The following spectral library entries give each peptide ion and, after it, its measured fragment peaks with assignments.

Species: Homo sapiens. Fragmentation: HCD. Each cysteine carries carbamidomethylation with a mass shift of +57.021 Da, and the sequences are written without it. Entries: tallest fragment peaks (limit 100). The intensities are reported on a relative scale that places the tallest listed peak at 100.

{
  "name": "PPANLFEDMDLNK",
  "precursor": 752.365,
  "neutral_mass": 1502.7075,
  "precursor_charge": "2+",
  "ions": [[101.072,8],[102.056,10,"E immonium"],[104.054,14,"M immonium"],[110.072,15],[115.087,7],[120.081,36,"F immonium"],[126.056,7],[129.103,100,"y1-H2O"],[130.066,7],[130.087,33,"y1-NH3"],[136.076,38],[141.103,13,"internal PA-CO"],[143.118,5],[147.113,54,"y1"],[159.093,5],[167.083,6],[169.098,15,"internal PA"],[169.134,7],[171.113,5],[173.129,8],[175.120,16],[183.114,5],[183.150,7],[185.092,9],[185.166,5],[186.088,6,"internal AN"],[187.145,8],[195.114,9,"b2"],[197.130,9],[198.125,5],[199.109,6],[199.181,10],[200.105,7],[200.140,9,"internal NL-CO"],[201.125,15,"internal DL-CO"],[209.092,10],[211.146,7],[213.088,5],[215.140,5],[216.100,9],[226.119,39],[227.103,8],[228.136,9,"internal NL"],[229.119,7,"internal DL"],[233.129,8],[243.146,5,"y2-H2O"],[244.130,23,"y2-NH3"],[244.167,14],[246.183,6],[247.076,6,"internal DM"],[261.157,56,"y2"],[266.151,9,"b3"],[271.938,5],[283.141,25,"internal PAN"],[305.184,5],[362.104,7,"internal DMD"],[368.231,7],[374.242,27,"y3"],[380.195,20,"b4"],[396.227,9,"internal PANL"],[465.286,16,"a5"],[489.270,9,"y4"],[493.280,15,"b5"],[567.274,7],[620.310,15,"y5"],[623.323,5,"b6-NH3"],[640.341,10],[688.848,15],[703.838,20,"y12²⁺"],[732.367,9],[735.338,9,"y6"],[743.366,6,"parent-H2O²⁺"],[743.852,13,"parent-NH3²⁺"],[760.422,5],[769.388,14,"b7"],[790.423,5],[850.405,7],[864.376,12,"y7"],[866.396,5],[868.389,5],[873.495,5],[884.419,44,"b8"],[988.517,9],[1011.444,19,"y8"],[1014.466,8],[1113.458,5,"b10-NH3"],[1116.565,6],[1118.570,6],[1124.539,8,"y9"],[1130.486,69,"b10"],[1215.577,5],[1238.579,7,"y10"],[1243.560,13],[1301.683,5],[1307.670,6],[1309.629,10],[1357.594,8],[1358.604,14],[1406.662,10,"y12"],[1408.644,5]]
}
Chance of being right: 0.99

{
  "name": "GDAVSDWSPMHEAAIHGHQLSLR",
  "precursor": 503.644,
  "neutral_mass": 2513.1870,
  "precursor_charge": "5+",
  "ions": [[110.071,21,"H immonium"],[115.050,8],[127.050,31],[130.065,22],[131.081,6],[132.080,6],[143.118,35,"internal AV-CO"],[145.060,11,"a2"],[153.102,5],[157.061,31],[159.077,4],[159.091,60,"W immonium"],[159.111,6,"internal VS-CO"],[167.055,4],[171.113,11,"internal AV"],[171.149,9],[172.072,4],[173.055,24,"b2"],[175.071,21,"internal SD-CO"],[175.119,8,"y1"],[187.086,6],[187.107,4,"internal VS"],[195.088,5,"internal HG"],[197.128,3],[198.087,11],[201.104,7,"internal PM-CO"],[203.066,24,"internal SD"],[216.097,9,"a3"],[226.082,6,"b3-H2O"],[229.098,4,"internal PM"],[244.092,56,"b3"],[246.123,6,"internal WS-CO"],[257.091,7],[267.107,4,"internal HE"],[274.118,21,"internal WS"],[284.100,5],[297.155,39],[299.061,19],[302.111,6,"internal DW"],[315.165,12,"a4"],[325.150,5,"b4-H2O"],[343.162,8,"b4"],[366.157,3,"internal PMH"],[371.134,5,"internal SDW-H2O"],[375.234,12,"y3"],[377.221,8,"y6²⁺"],[382.209,14],[389.145,9,"internal SDW"],[405.732,13,"y7²⁺"],[415.035,6],[424.972,4],[453.189,3,"internal SPMH"],[474.262,23,"y8²⁺"],[476.179,5,"internal SDWS"],[488.318,13,"y4"],[488.994,9],[489.243,10],[490.263,41,"y13³⁺"],[495.201,3,"internal PMHE"],[522.265,5],[530.804,5,"y9²⁺"],[533.943,14,"y14³⁺"],[537.272,7],[560.290,5],[560.623,7],[566.294,100,"y15³⁺"],[589.302,7],[595.305,90,"y16³⁺"],[597.357,4],[601.840,19,"y11²⁺"],[608.301,4],[616.377,20,"y5"],[637.273,7,"internal PMHEAA"],[645.982,4],[651.328,7],[651.657,28],[654.866,23],[657.332,36,"y17³⁺"],[657.854,4,"y12-NH3²⁺"],[666.361,27,"y12²⁺"],[690.003,5],[695.673,21,"y18³⁺"],[704.399,7],[718.682,5],[724.682,29,"y19³⁺"],[734.891,42,"y13²⁺"],[750.360,6],[753.436,13,"y6"],[763.411,22],[800.413,14,"y14²⁺"],[810.457,35,"y7"],[837.389,4],[848.937,50,"y15²⁺"],[887.419,4],[892.453,17,"y16²⁺"],[893.468,7],[947.514,18,"y8"],[1060.604,5,"y9"],[1131.635,4,"y10"],[1202.672,5,"y11"]]
}
Chance of being right: 0.99

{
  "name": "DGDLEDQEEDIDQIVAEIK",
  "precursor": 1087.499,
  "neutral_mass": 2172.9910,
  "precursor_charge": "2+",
  "ions": [[129.102,11,"y1-H2O"],[130.086,12,"y1-NH3"],[147.113,10,"y1"],[178.395,11],[222.679,10],[260.197,52,"y2"],[288.082,58,"b3"],[355.075,13],[389.240,15,"y3"],[401.165,13,"b4"],[460.277,100,"y4"],[512.198,16,"b5-H2O"],[527.890,19],[530.206,26,"b5"],[559.344,63,"y5"],[645.240,20,"b6"],[741.011,14],[915.514,89,"y8"],[1097.515,17],[1144.649,18],[1272.674,64,"y11"],[1417.770,22],[1696.462,21],[1721.740,18],[1994.475,20]]
}
Chance of being right: 0.99